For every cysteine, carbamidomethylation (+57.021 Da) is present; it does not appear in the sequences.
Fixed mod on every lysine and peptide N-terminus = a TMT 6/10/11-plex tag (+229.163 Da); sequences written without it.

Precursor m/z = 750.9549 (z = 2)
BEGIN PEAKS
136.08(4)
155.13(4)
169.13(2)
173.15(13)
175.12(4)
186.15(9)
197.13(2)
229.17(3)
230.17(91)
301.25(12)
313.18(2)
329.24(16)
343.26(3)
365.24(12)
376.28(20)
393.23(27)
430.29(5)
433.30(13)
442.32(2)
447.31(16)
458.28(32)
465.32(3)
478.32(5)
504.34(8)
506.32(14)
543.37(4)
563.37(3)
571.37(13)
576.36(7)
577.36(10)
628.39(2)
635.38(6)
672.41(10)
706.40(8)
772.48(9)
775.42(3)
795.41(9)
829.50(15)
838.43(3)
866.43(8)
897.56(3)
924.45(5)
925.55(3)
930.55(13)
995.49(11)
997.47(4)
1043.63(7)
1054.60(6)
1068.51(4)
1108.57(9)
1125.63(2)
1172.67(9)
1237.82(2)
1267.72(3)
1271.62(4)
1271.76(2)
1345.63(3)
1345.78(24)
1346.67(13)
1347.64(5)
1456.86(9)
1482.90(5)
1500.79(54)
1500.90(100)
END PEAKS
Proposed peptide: VEITGPVEAK
Certainty: very strong, 99%
Other contenders: none
Modified residues: only the fixed ones | Theoretical neutral mass: 1499.8965 Da | Precursor mass error: -0.8 ppm | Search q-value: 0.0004 | From protein: Malate synthase (aceB, Q0K9K7) | Position in protein: 90-99
Peak assignments:
376.28  y1
447.31  y2
576.36  y3
772.48  y5
829.50  y6
930.55  y7
1043.63  y8
1172.67  y9
329.24  b1
458.28  b2
571.37  b3
672.41  b4
925.55  b7
1054.60  b8
1125.63  b9
301.25  a1
430.29  a2
543.37  a3
897.56  a7
1500.90  p
230.17  cleaved tag

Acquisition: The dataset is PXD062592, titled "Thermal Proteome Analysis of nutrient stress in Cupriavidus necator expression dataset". The material is from Cupriavidus necator H16. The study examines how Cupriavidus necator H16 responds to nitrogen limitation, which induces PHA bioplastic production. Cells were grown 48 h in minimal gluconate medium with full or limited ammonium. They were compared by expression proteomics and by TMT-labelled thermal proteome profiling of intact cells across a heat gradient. Recorded for this sample: strain: H16; material: cells. Protease for the digest: trypsin. Instrument of acquisition: Q Exactive. Charge deconvolution was applied to those fragments whose charge was readable.